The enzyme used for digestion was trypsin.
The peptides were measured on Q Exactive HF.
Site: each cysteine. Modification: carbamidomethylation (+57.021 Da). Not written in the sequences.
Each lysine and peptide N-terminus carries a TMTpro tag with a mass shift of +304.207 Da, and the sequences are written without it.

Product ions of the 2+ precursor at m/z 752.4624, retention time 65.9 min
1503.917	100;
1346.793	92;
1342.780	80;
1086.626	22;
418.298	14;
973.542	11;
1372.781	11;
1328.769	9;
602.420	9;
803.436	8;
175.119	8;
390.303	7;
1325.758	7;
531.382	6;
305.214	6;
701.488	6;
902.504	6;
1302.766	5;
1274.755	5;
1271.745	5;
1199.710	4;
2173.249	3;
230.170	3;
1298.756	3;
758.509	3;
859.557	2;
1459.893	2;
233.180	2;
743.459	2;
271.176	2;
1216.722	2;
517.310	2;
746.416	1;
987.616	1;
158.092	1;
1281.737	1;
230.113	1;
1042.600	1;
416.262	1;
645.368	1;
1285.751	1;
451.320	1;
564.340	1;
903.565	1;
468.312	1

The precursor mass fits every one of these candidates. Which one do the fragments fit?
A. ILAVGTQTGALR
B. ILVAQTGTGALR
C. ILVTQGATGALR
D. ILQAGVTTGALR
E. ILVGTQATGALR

Best fit: A

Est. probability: 99%
Annotated peaks: 158.092 = y1-NH3, 175.119 = y1, 230.113 = internal-TGA, 271.176 = y2-NH3, 305.214 = cleaved tag, 390.303 = a1, 416.262 = y4, 418.298 = b1, 517.310 = y5, 531.382 = b2, 602.420 = b3, 645.368 = y6, 701.488 = b4, 743.459 = precursor-H2O(2+), 746.416 = y7, 758.509 = b5, 803.436 = y8, 859.557 = b6, 902.504 = y9, 973.542 = y10, 987.616 = b7, 1086.626 = y11, 1216.722 = b10, 1503.917 = precursor